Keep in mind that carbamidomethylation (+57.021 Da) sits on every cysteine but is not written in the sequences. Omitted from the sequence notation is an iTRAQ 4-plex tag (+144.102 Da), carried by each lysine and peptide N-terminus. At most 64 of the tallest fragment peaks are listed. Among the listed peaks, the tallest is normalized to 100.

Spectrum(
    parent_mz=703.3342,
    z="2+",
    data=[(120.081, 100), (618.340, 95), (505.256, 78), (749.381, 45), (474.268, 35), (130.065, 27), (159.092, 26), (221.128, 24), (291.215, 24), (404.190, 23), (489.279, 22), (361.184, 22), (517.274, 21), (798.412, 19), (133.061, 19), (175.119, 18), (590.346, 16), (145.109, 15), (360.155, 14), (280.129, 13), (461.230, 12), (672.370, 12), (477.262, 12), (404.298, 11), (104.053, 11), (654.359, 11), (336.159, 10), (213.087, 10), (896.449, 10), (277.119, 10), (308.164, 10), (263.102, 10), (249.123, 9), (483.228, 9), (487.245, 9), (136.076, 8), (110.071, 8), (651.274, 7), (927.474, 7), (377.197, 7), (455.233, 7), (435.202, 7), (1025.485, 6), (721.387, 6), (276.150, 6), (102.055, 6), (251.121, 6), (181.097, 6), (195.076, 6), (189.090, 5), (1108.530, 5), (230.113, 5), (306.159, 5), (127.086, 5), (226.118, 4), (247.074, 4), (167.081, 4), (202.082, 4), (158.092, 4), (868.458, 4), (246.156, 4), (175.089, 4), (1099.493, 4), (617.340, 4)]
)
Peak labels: 133.061 -> y1 +N, 280.129 -> y2 +F, 276.150 -> b1 +M, 377.197 -> b2 +T, 505.256 -> b3 +Q, 618.340 -> b4 +I, 749.381 -> b5 +M, 896.449 -> b6 +F, 1025.485 -> b7 +E, 263.102 -> y2-NH3, 487.245 -> b3-H2O, 1108.530 -> b8-H2O, 477.262 -> a3, 590.346 -> a4, 721.387 -> a5, 868.458 -> a6, 221.128 -> int. TF-CO, 230.113 -> int. TQ, 249.123 -> int. TF, 277.119 -> int. FE, 102.055 -> imm(E), 104.053 -> imm(M), 120.081 -> imm(F), 145.109 -> cleaved tag
What it could be:
1. MTQIMFETFN (0.99)
Mods: only the fixed ones
Formula: C60[13C]3H96N13[15N]O18S2
Calculated mass: 1404.6539 Da
Error: -0.1 ppm
Bonds covered: 9 of 9
Observed mass: 1404.654 Da
Termini: one end was not made by the enzyme
Order not fixed by the main ion series: none

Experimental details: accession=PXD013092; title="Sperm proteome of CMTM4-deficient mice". Organism of origin: Mus musculus. The sample: material: sperm; itraq mix: Cmtm4 knockout and wild type. The protease here was trypsin. Spectra were acquired on Q Exactive.